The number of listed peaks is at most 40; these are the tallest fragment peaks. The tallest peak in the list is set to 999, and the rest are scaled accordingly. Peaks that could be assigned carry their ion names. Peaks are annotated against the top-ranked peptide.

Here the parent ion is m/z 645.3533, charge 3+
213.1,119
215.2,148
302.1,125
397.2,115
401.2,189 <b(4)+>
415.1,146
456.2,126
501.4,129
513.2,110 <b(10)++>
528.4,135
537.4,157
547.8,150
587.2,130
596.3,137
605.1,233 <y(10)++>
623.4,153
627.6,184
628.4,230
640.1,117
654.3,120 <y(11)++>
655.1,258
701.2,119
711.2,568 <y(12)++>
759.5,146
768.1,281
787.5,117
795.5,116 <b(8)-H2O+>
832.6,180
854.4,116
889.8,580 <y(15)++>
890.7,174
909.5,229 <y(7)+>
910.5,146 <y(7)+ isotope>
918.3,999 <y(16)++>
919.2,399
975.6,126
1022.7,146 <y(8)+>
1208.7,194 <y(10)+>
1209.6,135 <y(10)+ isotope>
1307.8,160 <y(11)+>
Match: VGDEIIVSVLDFDKEKK (99%)
Mods: none; Molecular formula: C87H144N20O29; Monoisotopic mass: 1933.0408 Da; Error: -1.4 ppm; Intensity explained: 48%; Protein: 4-hydroxy-3-methylbut-2-enyl diphosphate reductase (ispH, B8I2T6); Position in protein: 521-537; Taxon: Ruminiclostridium cellulolyticum

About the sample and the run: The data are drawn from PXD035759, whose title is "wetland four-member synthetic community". Protease used: trypsin. Acquisition details: instrument LTQ Orbitrap Elite, fragmentation HCD. Low-resolution MS/MS; allow 0.5 m/z on fragment masses.